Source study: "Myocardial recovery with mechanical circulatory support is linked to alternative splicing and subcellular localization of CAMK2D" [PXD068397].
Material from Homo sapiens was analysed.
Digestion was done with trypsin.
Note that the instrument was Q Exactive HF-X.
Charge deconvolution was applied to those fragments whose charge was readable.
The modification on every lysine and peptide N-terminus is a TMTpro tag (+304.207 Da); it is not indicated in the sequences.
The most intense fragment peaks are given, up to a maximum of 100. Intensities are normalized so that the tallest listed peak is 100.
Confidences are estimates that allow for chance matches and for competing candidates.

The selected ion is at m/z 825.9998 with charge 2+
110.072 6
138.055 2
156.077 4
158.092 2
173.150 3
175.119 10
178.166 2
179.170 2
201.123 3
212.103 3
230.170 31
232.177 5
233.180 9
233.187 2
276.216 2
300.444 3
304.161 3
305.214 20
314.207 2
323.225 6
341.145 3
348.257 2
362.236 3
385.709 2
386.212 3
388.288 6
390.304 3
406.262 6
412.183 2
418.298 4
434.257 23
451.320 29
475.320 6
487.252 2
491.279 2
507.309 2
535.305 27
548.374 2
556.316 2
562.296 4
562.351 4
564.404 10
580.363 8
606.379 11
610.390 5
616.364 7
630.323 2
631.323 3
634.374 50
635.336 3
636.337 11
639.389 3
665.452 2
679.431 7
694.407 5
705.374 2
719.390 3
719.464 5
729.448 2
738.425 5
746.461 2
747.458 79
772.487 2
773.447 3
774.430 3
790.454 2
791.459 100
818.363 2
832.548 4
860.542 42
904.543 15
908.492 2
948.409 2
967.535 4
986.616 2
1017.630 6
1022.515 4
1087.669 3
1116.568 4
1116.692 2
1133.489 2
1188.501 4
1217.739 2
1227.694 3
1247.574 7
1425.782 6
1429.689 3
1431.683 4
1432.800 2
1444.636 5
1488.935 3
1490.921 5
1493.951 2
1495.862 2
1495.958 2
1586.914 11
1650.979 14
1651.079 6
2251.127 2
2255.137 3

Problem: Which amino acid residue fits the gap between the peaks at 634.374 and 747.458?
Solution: The residue matching the gap of 113.084 is leucine or isoleucine (L/I), residue mass 113.084.

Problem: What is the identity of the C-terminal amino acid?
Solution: Lysine, K.

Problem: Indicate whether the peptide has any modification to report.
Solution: No, there is none to report.

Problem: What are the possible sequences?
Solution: ETVIIPNEK
Probability correct: 0.99

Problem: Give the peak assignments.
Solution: {"int TV": 201.123, "int PN": 212.103, "cleaved tag": 305.214, "int TVI": 314.207, "int PNE": 341.145, "a1": 406.262, "b1": 434.257, "y1": 451.320, "a2": 507.309, "b2": 535.305, "y2-H2O": 562.351, "y2": 580.363, "a3": 606.379, "b3-H2O": 616.364, "b3": 634.374, "y3": 694.407, "a4": 719.464, "b4-H2O": 729.448, "b4": 747.458, "y4-H2O": 773.447, "y4-NH3": 774.430, "y4": 791.459, "a5": 832.548, "b5": 860.542, "y5": 904.543, "y6": 1017.630, "y7": 1116.692, "y8": 1217.739}

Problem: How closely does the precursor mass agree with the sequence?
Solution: The m/z calculates to 825.9997, so the error is +0.1 ppm.

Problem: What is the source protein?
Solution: Mimecan (OGN, P20774), residues 61 to 69.